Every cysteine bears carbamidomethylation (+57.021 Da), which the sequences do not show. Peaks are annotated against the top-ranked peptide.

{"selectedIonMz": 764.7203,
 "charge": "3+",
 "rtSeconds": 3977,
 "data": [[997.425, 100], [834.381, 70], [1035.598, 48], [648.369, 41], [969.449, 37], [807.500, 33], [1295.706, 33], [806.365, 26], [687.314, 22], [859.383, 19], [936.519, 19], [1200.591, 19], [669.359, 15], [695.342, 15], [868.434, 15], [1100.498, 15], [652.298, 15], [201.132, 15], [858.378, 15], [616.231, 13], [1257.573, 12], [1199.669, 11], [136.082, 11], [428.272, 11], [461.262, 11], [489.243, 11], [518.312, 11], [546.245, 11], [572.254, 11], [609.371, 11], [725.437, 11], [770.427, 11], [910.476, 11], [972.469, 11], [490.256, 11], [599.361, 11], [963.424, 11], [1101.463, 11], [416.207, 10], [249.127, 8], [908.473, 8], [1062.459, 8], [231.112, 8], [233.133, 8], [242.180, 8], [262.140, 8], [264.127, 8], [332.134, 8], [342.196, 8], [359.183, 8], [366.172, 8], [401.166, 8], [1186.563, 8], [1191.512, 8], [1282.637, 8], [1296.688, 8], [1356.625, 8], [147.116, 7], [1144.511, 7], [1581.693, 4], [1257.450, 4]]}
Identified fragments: 147.116 is y1 +K | 609.371 is y5 | 807.500 is y7 +VV | 936.519 is y8 +E | 1035.598 is y9 +V | 518.312 is y9++ | 1295.706 is y11 +PY | 648.369 is y11++ | 687.314 is b6 | 834.381 is b7 +F | 997.425 is b8 +Y | 1257.573 is b10 +PY | 1356.625 is b11 +V | 969.449 is a8 | 231.112 is internal FT-H2O | 249.127 is internal FT | 489.243 is internal PYVE
Assignment: ERGQESFYPYVEVVFTITK - 0.90
Modifications: none
Monoisotopic mass: 2291.1474 Da
Precursor mass error: -3.6 ppm
Share of listed intensity explained: 50%
Backbone bonds with an ion: 8 of 18
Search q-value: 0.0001
Order not shown by the fragments: E1-S6, P9-Y10, F15-T18

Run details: The enzyme used for digestion was trypsin.